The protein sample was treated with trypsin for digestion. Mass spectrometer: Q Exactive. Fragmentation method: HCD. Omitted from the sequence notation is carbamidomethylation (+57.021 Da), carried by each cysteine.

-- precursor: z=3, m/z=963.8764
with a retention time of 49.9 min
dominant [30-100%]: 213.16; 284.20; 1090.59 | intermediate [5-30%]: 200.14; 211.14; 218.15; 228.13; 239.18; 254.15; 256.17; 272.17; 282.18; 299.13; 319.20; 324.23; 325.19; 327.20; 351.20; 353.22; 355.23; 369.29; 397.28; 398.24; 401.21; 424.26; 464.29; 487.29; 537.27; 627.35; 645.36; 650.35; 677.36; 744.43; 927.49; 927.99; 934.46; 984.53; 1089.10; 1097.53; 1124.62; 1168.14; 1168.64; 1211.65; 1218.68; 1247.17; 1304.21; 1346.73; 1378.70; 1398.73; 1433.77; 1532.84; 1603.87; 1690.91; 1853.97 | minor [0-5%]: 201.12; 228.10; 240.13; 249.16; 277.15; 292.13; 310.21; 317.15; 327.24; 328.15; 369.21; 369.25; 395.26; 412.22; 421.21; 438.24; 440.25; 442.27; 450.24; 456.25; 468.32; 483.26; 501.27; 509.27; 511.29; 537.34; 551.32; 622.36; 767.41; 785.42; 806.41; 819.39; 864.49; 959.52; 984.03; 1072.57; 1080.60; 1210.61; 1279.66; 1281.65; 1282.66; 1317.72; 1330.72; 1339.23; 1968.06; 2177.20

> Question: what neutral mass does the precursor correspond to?
Multiplying (m/z − 1.00728) by 3 gives a neutral mass of 2888.607 Da.

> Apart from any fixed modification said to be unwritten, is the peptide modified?
No, nothing to report.

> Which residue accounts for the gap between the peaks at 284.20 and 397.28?
The gap amounts to 113.08; the matching residue is leucine or isoleucine (L/I) at residue mass 113.08.

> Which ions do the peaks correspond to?
218.15  y2 +AK
319.20  y3 +T
450.24  y4 +M
537.27  y5 +S
650.35  y6 +I
864.49  y8 +TI
1090.59  y10 +PE
1218.68  y11 +K
1346.73  y12 +Q
1433.77  y13 +S
1532.84  y14 +V
1603.87  y15 +A
1690.91  y16 +S
1853.97  y17 +Y
927.49  y17++
984.03  y18++ +I
2177.20  y20 +PI
1089.10  y20++
1124.62  y21++ +A
1168.14  y22++ +S
1211.65  y23++ +S
1247.17  y24++ +A
1339.23  y26++ +AI
213.16  b2 +IV
284.20  b3 +A
397.28  b4 +I
468.32  b5 +A
200.14  y2-H2O
201.12  y2-NH3
1072.57  y10-H2O
1330.72  y26-NH3++
537.34  b6-H2O
369.29  a4
211.14  int PI
249.16  int IY-CO
256.17  int AIA
277.15  int IY
282.18  int API
317.15  int ASSA
324.23  int PII
328.15  int PET
355.23  int VAIA
369.21  int SAPI
395.26  int APII
421.21  int YSAV
456.25  int KPET
483.26  int QKPE
487.29  int PIIY
645.36  int PIIYSA
927.99  y17++ 13C
984.53  y18++ 13C
1168.64  y22++ 13C

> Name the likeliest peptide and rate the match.
IVAIASSAPIIYSAVSQKPETIISMTAK
Reliability: high, 99%
Another precursor seems to contribute: NIVAVASLNDKGTDIPAIYQEYIEPR, charge 3, m/z 963.84; its peaks: b2 228.13, y2 272.17, b3 327.20, b4 398.24, y3 401.21, y5 677.36, y6 806.41, y7 934.46, y8 1097.53, y9 1210.61, y10 1281.65, y11 1378.70, b14 1398.73